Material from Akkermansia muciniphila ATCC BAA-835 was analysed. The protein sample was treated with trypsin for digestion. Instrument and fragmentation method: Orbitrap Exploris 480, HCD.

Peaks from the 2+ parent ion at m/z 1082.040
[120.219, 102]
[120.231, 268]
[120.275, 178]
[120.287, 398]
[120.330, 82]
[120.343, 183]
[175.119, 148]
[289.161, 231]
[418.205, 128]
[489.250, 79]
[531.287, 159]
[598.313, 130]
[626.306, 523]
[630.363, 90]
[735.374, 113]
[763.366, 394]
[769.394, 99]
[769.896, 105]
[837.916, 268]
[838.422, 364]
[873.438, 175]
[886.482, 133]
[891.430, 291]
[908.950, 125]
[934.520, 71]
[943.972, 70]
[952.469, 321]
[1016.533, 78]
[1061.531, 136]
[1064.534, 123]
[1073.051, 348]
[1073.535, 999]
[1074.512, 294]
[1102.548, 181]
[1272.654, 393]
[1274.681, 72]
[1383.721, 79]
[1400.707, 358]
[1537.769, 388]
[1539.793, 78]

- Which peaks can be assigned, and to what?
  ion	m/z
y1+ +R	175.12
y2+ +N	289.16
y4+ +LE	531.29
y5+ +V	630.36
y7+ +QQ	886.48
y9+ +SE	1102.55
y11+ +GL	1272.65
y12+ +Q	1400.71
y13+ +H	1537.77
y13++	769.39
y14++ +H	837.92
y16++ +AA	908.95
y17++ +S	952.47
b4+	418.21
b5+ +A	489.25
b6+ +H	626.31
b7+ +H	763.37
b8+ +Q	891.43
b10+ +GL	1061.53
b16++	873.44
a6+	598.31
a7+	735.37
p-NH3++	1073.54
y13++ isotope	769.90
y14++ isotope	838.42

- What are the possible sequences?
  1. MKSAAHHQGLSEQQVLENR [very strong, 99%]

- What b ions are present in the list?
  b4, b5, b6, b7, b8, b10 and b16.

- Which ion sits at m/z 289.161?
  The peak at m/z 289.161 comes from y2+, that is, the last 2 residues (NR), charge 1+.